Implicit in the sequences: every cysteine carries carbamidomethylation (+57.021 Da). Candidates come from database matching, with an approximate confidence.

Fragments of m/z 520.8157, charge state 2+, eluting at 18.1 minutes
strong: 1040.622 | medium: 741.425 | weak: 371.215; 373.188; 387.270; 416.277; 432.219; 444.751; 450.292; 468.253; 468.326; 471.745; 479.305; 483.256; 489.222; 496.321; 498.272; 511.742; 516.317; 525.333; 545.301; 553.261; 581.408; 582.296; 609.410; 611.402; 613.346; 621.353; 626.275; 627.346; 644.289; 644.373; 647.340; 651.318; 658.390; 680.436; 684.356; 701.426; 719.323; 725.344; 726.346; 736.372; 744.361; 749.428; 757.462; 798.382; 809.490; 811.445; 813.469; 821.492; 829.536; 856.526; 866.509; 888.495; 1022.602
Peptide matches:
1) [Formyl]-RVVLLAEGR 35%
2) something unlisted 65%
Neutral mass: 1039.617 Da
Peak identities: 432.219: y4 | 468.326: a4 | 479.305: b4-NH3 | 496.321: b4 | 545.301: y5 | 609.410: b5 | 658.390: y6 | 680.436: b6 | 757.462: y7 | 809.490: b7 | 856.526: y8 | 866.509: b8 | 1040.622: precursor

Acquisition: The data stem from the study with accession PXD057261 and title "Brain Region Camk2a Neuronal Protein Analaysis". Derived from Mus musculus. Sample details: extract: BONCAT-labelled protein enrichment (DBCO beads). Protein digestion was performed with trypsin. Acquisition was done on timsTOF Pro.